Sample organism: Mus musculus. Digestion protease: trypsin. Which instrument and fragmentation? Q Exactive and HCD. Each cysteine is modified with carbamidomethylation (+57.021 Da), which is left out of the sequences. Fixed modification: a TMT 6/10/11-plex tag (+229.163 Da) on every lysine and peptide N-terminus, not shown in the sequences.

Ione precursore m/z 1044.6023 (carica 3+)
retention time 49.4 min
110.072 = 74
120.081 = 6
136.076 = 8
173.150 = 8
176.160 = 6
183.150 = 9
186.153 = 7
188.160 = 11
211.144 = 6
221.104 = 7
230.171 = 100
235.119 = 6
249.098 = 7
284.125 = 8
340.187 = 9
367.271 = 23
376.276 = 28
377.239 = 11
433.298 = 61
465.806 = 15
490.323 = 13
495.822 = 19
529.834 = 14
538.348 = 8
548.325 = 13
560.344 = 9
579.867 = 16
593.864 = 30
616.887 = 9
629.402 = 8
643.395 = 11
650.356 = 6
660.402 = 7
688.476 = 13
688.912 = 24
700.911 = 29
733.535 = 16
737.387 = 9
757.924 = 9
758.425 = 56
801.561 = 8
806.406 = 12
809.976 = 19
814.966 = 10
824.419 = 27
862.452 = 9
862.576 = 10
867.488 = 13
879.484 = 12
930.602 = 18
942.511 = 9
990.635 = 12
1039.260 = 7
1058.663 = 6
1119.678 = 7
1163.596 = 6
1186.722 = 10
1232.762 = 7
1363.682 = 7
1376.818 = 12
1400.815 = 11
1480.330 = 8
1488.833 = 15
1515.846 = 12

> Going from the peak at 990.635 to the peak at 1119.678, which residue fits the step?
With a residue mass of 129.043, glutamate (E) matches the gap of 129.043.

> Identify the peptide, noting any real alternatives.
VKLEQQVDDLEGSLEQEKK, near certain

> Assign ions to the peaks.
376.276 → y1 +K
733.535 → y2 +K
367.271 → y2^2
862.576 → y3 +E
990.635 → y4 +Q
495.822 → y4^2
1119.678 → y5 +E
560.344 → y5^2
1232.762 → y6 +L
616.887 → y6^2
660.402 → y7^2 +S
1376.818 → y8 +G
688.912 → y8^2
809.976 → y10^2 +LE
867.488 → y11^2 +D
1488.833 → y9-NH3
230.171 → tag ion

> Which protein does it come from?
Myosin-6 (Myh6, Q02566), residues 1027 to 1045; it is shared, with other genes numbering 1.

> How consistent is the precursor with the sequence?
Taking 1044.6038 as the calculated m/z, the error equals -1.5 ppm.